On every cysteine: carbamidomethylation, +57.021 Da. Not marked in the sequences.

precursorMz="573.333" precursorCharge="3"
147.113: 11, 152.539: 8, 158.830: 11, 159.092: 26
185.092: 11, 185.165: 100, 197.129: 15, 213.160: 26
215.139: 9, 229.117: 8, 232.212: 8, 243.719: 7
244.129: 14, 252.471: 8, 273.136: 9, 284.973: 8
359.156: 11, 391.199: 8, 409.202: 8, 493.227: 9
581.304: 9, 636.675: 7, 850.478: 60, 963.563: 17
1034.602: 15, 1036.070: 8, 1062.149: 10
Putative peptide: VLIDTAAALGLVYDRK (prob. 90%)
Molecular formula: C78H132N20O23
Explained intensity: 62%
Backbone bonds with an ion: 6 of 15
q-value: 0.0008
Organism: Caenorhabditis elegans
Residues whose order the peaks leave open: V1-L2, I3-A7, G10-V12, Y13-R15
Explained peaks: 147.113 -> y_1 | 185.165 -> a_2 | 213.160 -> b_2 | 229.117 -> int ID | 244.129 -> int TAA | 359.156 -> int DTAA | 581.304 -> y_4 | 850.478 -> y_7 | 963.563 -> y_8 | 1034.602 -> y_9

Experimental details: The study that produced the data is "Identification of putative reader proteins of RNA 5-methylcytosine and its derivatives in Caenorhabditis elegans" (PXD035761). The sample was taken from Caenorhabditis elegans. The sample: material: whole worm lysate, RNA bait pulldown; time: gravid adult; medium: NGM plates with E. coli HB101. For digestion, trypsin was used. Analysis was carried out on Q Exactive. Processing: isotope clusters collapsed and converted to charge 1; other peaks left as measured.